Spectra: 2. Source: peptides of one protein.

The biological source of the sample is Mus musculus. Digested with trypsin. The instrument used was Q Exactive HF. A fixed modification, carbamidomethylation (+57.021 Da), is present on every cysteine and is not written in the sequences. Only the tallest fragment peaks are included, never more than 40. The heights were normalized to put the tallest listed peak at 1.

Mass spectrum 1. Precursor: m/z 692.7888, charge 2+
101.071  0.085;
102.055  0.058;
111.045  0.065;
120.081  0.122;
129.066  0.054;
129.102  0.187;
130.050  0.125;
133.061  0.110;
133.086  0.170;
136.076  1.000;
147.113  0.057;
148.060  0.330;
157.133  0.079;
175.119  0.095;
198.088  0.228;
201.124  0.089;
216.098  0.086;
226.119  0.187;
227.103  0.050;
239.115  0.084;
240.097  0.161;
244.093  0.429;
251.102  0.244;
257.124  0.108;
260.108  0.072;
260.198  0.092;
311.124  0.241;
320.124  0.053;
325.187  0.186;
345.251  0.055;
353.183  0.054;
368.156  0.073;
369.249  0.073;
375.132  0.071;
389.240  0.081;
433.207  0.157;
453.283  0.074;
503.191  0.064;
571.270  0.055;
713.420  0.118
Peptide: DQMQQQLSDYE
ID confidence: 99%
Could also be: -
Matched peaks:
101.071	Q immonium
102.055	E immonium
130.050	y1-H2O
136.076	Y immonium
148.060	y1
201.124	internal LS
216.098	a2
244.093	b2
257.124	internal QQ
260.108	internal QM
311.124	y2
375.132	b3
503.191	b4

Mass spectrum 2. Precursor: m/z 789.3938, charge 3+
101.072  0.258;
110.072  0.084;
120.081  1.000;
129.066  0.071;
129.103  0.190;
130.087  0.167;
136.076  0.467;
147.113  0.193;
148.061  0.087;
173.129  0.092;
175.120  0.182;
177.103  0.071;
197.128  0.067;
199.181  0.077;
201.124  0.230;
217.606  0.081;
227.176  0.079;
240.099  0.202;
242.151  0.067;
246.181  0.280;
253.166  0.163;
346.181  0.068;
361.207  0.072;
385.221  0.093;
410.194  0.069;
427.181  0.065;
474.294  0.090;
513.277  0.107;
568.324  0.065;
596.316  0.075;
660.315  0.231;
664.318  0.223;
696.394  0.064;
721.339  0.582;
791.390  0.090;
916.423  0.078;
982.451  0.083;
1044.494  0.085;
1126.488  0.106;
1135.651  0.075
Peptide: IRDQM(ox)QQQLSDYEQLLDVK
ID confidence: 99%
Could also be: -
Matched peaks:
101.072	Q immonium
129.103	y1-H2O
130.087	y1-NH3
136.076	Y immonium
147.113	y1
246.181	y2
253.166	b2-NH3
361.207	y3
385.221	b3
474.294	y4
513.277	b4
596.316	b5-CH4SO
660.315	b5
916.423	b7
1044.494	b8

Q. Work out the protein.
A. Lamin-B1 (Lmnb1, P14733).

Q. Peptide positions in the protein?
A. IRDQMQQQLSDYEQLLDVK (350-368), DQMQQQLSDYE (352-362).

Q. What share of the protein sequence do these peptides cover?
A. The coverage comes to 19 of 588 residues, or 3%.